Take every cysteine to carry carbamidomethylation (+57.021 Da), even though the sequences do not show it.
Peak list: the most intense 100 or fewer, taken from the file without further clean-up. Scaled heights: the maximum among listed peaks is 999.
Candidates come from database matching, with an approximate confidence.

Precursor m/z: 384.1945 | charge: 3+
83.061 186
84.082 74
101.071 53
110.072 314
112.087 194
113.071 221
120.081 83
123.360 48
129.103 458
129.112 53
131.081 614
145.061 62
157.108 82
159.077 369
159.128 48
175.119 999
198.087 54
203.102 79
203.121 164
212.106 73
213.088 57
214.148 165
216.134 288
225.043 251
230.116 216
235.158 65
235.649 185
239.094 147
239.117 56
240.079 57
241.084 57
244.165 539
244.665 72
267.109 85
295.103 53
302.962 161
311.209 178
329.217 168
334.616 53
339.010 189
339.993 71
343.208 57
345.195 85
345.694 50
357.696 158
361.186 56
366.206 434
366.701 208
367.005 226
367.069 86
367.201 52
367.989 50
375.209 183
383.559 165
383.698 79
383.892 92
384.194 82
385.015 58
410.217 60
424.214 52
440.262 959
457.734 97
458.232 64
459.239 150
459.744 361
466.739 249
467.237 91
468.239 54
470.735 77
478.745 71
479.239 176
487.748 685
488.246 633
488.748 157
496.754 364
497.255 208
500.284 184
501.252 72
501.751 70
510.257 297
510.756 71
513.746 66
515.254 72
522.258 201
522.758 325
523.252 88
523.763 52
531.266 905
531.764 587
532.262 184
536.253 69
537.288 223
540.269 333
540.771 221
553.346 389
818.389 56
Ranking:
* ASGADFDRRR (prob. 0.90)
Precursor error: -1.9 ppm
Share of listed intensity explained: 47%
Neutral mass: 1149.562 Da
What each peak is:
  175.119 y1
  531.266 y9-H2O++
  487.748 y8-H2O++
  488.246 y8-H2O++ isotope
  131.081 a2
  531.764 y9-H2O++ isotope
  244.165 y3++
  366.206 y5-H2O++
  159.077 b2
  496.754 y8++
  540.269 y9++
  540.771 y9++ isotope
  366.701 y5-NH3++
  497.255 y8++ isotope
  112.087 immonium R-NH3
  235.649 y3-NH3++
  532.262 y9-H2O++ 2nd isotope
  375.209 y5++
  488.748 y8-H2O++ 2nd isotope
  459.239 y7-H2O++
  120.081 immonium F
  157.108 y1-H2O
  384.194 p+++
  244.665 y3++ isotope
  145.061 internal-SG
  198.087 b3-H2O
  424.214 y6-NH3++
  367.201 y5-NH3++ isotope

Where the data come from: The specimen is from Frankia alni ACN14a. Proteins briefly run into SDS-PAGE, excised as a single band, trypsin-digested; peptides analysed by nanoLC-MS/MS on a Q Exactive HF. Recorded for this sample: strain: ACN14a. Proteins were proteolysed with trypsin.